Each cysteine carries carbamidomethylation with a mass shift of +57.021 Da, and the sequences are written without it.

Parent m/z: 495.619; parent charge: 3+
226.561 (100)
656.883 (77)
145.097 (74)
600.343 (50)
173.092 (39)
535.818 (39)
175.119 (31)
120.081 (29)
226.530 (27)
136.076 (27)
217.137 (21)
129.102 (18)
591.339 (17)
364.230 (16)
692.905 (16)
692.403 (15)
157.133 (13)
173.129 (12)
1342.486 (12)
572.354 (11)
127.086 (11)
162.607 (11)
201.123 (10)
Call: TALETLERPISVR - 99%
Mods: none; Intensity explained: 59%; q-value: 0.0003; From protein: Actin-like ATPase domain-containing protein (FOMPIDRAFT_1024442, S8E252); Residues: 705-717; Measured neutral mass: 1483.835 Da; Residues the ladder does not order: T5-E7, R8-V12
Fragment ions: a2 (145.097) | b2 (173.092) | IS-CO internal (173.129) | y1 (175.119) | IS internal (201.123) | y6++ (364.230) | y9++ (535.818) | y10-H2O++ (591.339) | y10++ (600.343) | y11++ (656.883) | y12++ (692.403) | y12++ isotope (692.905)

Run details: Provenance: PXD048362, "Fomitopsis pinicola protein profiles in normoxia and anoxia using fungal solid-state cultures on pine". Taxonomy: Fomitopsis pinicola. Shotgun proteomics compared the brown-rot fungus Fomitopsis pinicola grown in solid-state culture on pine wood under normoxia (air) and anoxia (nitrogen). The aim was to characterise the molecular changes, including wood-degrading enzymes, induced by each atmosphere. The digesting enzyme was trypsin. Instrument of acquisition: Orbitrap Exploris 480.